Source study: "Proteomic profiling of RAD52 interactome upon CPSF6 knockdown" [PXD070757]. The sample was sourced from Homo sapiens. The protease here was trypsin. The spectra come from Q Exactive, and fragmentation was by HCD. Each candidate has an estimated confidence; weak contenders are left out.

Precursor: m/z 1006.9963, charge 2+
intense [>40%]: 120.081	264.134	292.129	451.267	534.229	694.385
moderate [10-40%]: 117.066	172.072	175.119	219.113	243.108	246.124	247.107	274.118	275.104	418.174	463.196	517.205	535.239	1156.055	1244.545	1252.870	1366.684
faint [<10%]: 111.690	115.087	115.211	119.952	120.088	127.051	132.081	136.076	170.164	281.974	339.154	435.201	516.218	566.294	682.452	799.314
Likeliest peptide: [Carbamidomethyl]-SFGNALGNC[Carbamidomethyl]ILDKDYLR [moderate]
Precursor neutral mass: 2011.978 Da
Peak annotations:
* 175.119 = y1
* 451.267 = y3
* 566.294 = y4
* 694.385 = y5
* 1366.684 = y11
* 292.129 = b2
* 463.196 = b4
* 534.229 = b5
* 274.118 = b2-H2O
* 516.218 = b5-H2O
* 517.205 = b5-NH3
* 117.066 = a1
* 264.134 = a2
* 435.201 = a4
* 172.072 = int GN
* 243.108 = int GNA
* 120.081 = imm F
* 136.076 = imm Y